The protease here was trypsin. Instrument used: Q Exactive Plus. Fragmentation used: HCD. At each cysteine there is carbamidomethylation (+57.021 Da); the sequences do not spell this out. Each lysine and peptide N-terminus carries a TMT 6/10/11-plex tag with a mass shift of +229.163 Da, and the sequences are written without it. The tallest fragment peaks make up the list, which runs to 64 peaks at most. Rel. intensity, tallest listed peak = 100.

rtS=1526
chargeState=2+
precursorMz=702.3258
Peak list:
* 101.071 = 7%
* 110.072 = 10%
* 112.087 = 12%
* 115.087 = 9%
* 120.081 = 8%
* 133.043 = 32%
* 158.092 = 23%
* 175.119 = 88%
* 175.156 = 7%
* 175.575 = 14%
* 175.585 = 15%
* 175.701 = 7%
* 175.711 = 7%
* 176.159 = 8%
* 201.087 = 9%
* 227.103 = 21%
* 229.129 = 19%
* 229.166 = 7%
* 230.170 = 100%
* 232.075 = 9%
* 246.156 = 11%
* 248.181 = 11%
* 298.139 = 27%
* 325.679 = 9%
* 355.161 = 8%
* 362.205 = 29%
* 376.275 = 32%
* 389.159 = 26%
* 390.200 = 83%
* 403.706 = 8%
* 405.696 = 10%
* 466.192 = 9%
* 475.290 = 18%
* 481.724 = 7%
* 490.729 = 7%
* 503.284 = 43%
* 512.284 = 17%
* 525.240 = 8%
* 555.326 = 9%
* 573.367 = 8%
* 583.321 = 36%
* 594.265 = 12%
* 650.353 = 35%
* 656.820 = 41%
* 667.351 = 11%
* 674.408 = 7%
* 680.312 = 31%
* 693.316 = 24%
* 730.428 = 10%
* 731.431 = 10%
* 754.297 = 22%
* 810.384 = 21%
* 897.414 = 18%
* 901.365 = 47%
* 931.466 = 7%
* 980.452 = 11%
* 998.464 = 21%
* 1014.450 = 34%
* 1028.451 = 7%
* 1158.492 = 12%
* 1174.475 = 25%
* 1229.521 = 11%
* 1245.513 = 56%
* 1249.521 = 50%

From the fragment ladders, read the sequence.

Precursor m/z 702.3258 at 2+ works out to 1402.637 Da neutral mass.

y ions read from the C-terminal end; the starting point is water plus a proton (19.018):
y1 175.119: +156.101 = R
y2 246.156: +71.037 = A
y 594.265: +348.109 = a stretch that the mass alone does not identify
y 754.297: +160.032 = C(+57.02)
y 901.365: +147.068 = F
y 1014.450: +113.085 = L/I
What remains between the final y ion and the whole peptide (MH+)? 389.19 = C(+57.02) with the terminal +229.16

b ions read from the N-terminal end; the starting point is a proton (1.007):
b1 390.200: +389.193 = C(+57.02) with the terminal +229.16
b2 503.284: +113.084 = L/I
b3 650.353: +147.069 = F
b4 810.384: +160.031 = C(+57.02)
b5 897.414: +87.030 = S
b6 998.464: +101.050 = T
b7 1158.492: +160.028 = C(+57.02)
b8 1229.521: +71.029 = A
MH+ less water exceeds the last b ion by 156.11, corresponding to R

So the match is CIFCSTCAR, and its mass works out to 1402.636 Da. Caveat: nothing in these steps tells L from I.

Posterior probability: 99%
Peak annotations:
112.087	immonium R-NH3
120.081	immonium F
133.043	immonium C(cam)
158.092	y1-NH3
175.119	y1
229.129	y2-NH3
230.170	cleaved tag
232.075	internal CA
246.156	y2
362.205	a1
389.159	y3-NH3
390.200	b1
475.290	a2
503.284	b2
594.265	y5
650.353	b3
693.316	p-H2O²⁺
754.297	y6
810.384	b4
897.414	b5
901.365	y7
980.452	b6-H2O
998.464	b6
1014.450	y8
1158.492	b7
1229.521	b8